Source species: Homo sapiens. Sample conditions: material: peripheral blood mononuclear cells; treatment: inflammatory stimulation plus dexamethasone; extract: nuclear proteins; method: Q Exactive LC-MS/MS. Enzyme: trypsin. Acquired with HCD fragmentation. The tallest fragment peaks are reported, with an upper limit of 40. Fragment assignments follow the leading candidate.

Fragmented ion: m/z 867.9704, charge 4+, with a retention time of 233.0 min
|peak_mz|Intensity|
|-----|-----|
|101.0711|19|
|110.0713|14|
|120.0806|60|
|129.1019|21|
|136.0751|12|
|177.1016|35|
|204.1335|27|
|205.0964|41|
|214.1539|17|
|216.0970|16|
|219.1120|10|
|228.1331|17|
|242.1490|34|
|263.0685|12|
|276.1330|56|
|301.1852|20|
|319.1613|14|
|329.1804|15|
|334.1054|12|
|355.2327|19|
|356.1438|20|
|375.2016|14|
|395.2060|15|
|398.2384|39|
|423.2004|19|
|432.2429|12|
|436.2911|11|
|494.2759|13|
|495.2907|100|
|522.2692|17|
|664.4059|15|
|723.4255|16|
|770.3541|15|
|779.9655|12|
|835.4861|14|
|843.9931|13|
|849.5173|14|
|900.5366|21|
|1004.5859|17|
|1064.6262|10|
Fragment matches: imm. F = 120.0806; b3 = 276.1330; b2 = 205.0964; a2 = 177.1016; int QL = 242.1490; y2 = 204.1335; y16++ = 900.5366; y1-H2O = 129.1019; int QLL = 355.2327; b4 = 423.2004; imm. Q = 101.0711; int VQ = 228.1331; b5 = 522.2692; y9 = 1004.5859; int QL-CO = 214.1539; y13++ = 723.4255; int SQ = 216.0970; int QLS = 329.1804; a4 = 395.2060; y15-NH3++ = 835.4861; int FVQ = 375.2016; imm. H = 110.0713; y8-H2O = 849.5173; y3 = 319.1613; a5 = 494.2759; y15++ = 843.9931; y4 = 432.2429; y14++ = 779.9655; int AM[Oxidation]D = 334.1054; int M[Oxidation]D = 263.0685; int PPLK = 436.2911; y19++ = 1064.6262; int FA = 219.1120
Peptide call: GFAFVQLSSAM[Oxidation]DASQLLQILQSLHPPLKIDGK (prob. 0.90)
Formula: C157H254N40O46S
Share of listed intensity explained: 75%
Cleavages seen: 13 of 31
Protein: RNA-binding protein 5 (RBM5, P52756)
Residues: 275-306
Organism: Homo sapiens
Precursor neutral mass: 3467.852 Da
Order not fixed by the main ion series: G1-F2, Q6-A13, S14-L16, L20-L23, H24-K28, G31-K32